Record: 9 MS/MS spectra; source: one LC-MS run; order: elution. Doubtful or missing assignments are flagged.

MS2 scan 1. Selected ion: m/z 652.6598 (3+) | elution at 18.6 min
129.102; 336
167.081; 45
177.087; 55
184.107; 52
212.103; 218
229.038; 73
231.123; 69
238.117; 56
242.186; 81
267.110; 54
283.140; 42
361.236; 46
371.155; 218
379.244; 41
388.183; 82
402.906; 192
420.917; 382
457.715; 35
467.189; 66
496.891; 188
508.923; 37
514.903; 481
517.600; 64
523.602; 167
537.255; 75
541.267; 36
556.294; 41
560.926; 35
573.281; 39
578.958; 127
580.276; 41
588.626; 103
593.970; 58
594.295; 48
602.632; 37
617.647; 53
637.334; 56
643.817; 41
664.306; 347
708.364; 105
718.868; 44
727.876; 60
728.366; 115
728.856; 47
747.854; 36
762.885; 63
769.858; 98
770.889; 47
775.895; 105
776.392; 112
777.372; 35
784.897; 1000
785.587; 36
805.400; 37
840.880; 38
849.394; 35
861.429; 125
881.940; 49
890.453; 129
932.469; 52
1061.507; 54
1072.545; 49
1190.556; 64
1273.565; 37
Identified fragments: 177.087: y_2 +AS, 388.183: y_4 +PN, 242.186: b_2 +IK, 379.244: b_3 +H, 637.334: b_5 +EE, 708.364: b_6 +A, 727.876: b_13++, 784.897: b_14++ +N, 890.453: b_16++ +PN, 371.155: y_4-NH3, 849.394: y_16-NH3++, 361.236: b_3-H2O, 718.868: b_13-H2O++, 775.895: b_14-H2O++, 776.392: b_14-NH3++, 881.940: b_16-NH3++, 283.140: int. PNA, 467.189: int. HEEA
First choice: IKHEEAPGHRPTTNPNAS 90%

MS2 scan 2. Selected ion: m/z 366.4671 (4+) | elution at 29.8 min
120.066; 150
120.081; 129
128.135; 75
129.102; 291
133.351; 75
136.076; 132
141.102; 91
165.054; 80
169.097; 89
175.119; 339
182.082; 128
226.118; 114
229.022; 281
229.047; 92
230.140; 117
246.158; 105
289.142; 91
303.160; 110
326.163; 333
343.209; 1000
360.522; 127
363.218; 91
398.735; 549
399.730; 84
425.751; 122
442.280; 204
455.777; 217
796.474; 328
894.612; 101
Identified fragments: 175.119: y_1 +R, 246.158: y_2 +A, 343.209: y_3 +P, 442.280: y_4 +V, 363.218: b_6++, 796.474: b_7 +A, 398.735: b_7++, 141.102: int. PA-CO, 169.097: int. PA, 226.118: int. PQ
First choice: KRLETPAPQVPAR 99%

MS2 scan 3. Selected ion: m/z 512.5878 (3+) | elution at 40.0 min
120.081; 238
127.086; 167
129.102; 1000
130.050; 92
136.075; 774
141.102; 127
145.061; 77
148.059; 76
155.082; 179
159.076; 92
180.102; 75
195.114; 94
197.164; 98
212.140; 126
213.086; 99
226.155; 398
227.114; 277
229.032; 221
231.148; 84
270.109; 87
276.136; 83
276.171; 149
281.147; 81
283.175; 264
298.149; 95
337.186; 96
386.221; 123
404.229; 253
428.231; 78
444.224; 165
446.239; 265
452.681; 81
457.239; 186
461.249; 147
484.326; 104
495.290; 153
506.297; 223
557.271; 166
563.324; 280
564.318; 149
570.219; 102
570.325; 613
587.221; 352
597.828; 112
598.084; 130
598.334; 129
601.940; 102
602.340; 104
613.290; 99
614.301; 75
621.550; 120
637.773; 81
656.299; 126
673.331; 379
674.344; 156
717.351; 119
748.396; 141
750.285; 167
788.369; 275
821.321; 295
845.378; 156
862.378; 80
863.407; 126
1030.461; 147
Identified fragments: 281.147: y_2 +YV, 506.297: y_4 +PK, 563.324: y_5 +G, 748.396: y_7 +GQ, 276.171: b_2 +KF, 404.229: b_3 +Q, 461.249: b_4 +G, 673.331: b_6 +PD, 845.378: b_8 +N(deam)G, 1030.461: b_10 +QG, 674.344: y_6-NH3, 386.221: b_3-H2O, 444.224: b_4-NH3, 656.299: b_6-NH3, 270.109: int. GPD, 283.175: int. GPK, 446.239: int. GPKY, 570.219: int. PDN(deam)GQG, 120.081: immonium F, 136.075: immonium Y
First choice: KFQGPDN(deam)GQGPKYV 99%

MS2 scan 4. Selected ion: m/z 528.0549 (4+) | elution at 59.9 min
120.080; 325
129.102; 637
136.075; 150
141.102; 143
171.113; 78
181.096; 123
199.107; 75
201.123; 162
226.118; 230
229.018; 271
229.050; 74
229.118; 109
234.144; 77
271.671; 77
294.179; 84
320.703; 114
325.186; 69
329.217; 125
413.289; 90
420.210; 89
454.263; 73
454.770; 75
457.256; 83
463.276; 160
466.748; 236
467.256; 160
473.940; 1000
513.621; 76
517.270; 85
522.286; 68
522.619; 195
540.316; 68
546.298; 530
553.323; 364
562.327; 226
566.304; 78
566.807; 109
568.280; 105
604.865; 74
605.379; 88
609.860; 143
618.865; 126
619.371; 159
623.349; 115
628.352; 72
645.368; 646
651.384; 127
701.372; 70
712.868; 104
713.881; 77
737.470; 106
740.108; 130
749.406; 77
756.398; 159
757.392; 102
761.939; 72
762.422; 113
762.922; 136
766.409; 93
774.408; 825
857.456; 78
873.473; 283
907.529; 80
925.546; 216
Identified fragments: 546.298: y_5, 645.368: y_6 +V, 774.408: y_7 +E, 873.473: y_8 +V, 413.289: b_3 +KK(cam)V, 737.470: b_6 +PQV, 925.546: b_8 +ST, 463.276: b_8++, 562.327: b_10++ +PT, 618.865: b_11++ +L, 171.113: y_2-H2O, 756.398: y_7-H2O, 757.392: y_7-NH3, 907.529: b_8-H2O, 553.323: b_10-H2O++, 609.860: b_11-H2O++, 325.186: int. VPQ, 619.371: b_11++ isotope
First choice: KK(cam)VPQVSTPTLVEVSRNLG 35%; else another sequence or form 65%

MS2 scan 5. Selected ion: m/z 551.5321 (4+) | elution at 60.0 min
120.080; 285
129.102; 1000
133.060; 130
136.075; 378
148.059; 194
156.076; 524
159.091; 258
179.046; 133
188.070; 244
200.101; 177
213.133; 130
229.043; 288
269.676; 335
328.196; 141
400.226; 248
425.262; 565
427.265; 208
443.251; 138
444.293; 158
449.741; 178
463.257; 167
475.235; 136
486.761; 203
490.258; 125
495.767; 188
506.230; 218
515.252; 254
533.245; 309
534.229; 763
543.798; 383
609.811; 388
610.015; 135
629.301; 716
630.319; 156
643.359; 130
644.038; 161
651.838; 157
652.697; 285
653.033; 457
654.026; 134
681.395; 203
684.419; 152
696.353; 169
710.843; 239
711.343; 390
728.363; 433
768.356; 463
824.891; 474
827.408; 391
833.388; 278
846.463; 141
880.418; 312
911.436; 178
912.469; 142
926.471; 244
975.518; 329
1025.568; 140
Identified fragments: 425.262: y_3 +HRL, 213.133: y_3++, 269.676: y_4++ +I, 609.811: y_9++, 710.843: y_11++ +SD, 768.356: y_12++ +D, 824.891: y_13++ +L, 328.196: b_3 +KAQ, 427.265: b_4 +V, 711.343: b_12++, 833.388: b_14++ +ED, 880.418: y_14-NH3++
First choice: KAQVQLDSDH(cam)LEEDIHRL 35%; else KAQVQLDSDHLE(cam)EDIHRL 15%; else KAQVQLDSDHLEED(cam)IHRL 10%; else KAQVQLDSDHLEE(cam)DIHRL 10%; else another sequence or form 30%

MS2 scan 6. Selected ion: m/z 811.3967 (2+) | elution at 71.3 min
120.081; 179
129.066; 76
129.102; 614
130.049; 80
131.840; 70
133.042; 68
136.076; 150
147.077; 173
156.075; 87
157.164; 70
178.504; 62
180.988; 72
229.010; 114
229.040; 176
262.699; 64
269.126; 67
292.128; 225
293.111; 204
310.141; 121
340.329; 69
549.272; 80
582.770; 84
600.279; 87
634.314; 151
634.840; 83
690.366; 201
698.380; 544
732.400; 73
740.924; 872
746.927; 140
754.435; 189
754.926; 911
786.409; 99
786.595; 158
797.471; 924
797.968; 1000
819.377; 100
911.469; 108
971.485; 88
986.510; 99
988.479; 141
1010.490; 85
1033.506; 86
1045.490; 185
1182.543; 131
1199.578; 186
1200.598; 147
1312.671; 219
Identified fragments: 310.141: y_2 +QY, 634.314: y_6, 786.409: b_7, 988.479: b_9 +SN(deam), 1045.490: b_10 +G, 1199.578: b_12 +PG, 600.279: b_12++, 1312.671: b_13 +L, 292.128: y_2-H2O, 293.111: y_2-NH3, 1182.543: b_12-NH3, 120.081: immonium F, 136.076: immonium Y
First choice: KPLNGFESN(deam)GPGLQY 85%; else another sequence or form 15%

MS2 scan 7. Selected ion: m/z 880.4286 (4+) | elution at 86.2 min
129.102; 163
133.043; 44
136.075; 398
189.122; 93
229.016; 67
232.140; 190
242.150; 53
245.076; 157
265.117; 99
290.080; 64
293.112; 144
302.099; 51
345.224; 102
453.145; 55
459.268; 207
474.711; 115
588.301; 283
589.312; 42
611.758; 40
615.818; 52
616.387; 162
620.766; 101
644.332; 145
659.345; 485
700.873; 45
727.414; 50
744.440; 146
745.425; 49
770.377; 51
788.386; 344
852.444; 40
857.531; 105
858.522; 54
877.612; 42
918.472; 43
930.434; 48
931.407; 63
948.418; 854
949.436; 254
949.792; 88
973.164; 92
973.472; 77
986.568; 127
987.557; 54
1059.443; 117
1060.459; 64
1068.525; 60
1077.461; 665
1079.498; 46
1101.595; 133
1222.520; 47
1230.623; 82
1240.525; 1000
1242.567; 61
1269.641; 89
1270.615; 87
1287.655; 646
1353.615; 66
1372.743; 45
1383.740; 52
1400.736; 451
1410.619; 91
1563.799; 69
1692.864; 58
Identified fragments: no ion series assigned
First choice: not identified

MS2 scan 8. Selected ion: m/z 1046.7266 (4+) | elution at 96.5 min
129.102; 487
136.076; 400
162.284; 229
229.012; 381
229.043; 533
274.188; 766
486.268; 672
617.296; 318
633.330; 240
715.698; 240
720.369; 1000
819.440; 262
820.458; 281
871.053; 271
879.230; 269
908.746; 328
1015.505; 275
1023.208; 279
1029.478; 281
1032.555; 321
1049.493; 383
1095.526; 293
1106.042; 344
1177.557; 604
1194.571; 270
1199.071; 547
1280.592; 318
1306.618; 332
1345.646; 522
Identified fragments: 274.188: y_2 +VR, 486.268: y_4 +PD, 633.330: y_5 +F, 720.369: y_6 +S, 819.440: y_7 +V, 1177.557: y_10 +END, 617.296: b_5, 1306.618: b_11, 1106.042: b_19++, 1199.071: b_21++ +GE, 1280.592: b_22++ +Y, 136.076: immonium Y
First choice: KPFEN(deam)GQYLDIYGITRDQAGEYEC(cam)SAENDVSFPDVR 85%; else another sequence or form 15%

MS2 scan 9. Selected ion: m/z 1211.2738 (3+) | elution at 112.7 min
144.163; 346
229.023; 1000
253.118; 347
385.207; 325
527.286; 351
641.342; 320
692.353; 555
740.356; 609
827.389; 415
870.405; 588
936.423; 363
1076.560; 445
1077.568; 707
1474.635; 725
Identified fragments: 253.118: y_2 +SF, 692.353: y_7, 1076.560: y_11, 740.356: b_7, 827.389: b_8 +S, 1474.635: b_14, 385.207: int. SLPS
First choice: EQPGNTISAGQEDFPSVLLETAASLPSLSPLSAASF 60%; else another sequence or form 40%

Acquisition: Derived from Homo sapiens. The sample: material: frontal cortex; clinical group: Alzheimer's disease. Digestion was done with Lys-N. Instrument = Orbitrap Eclipse; fragmentation = HCD.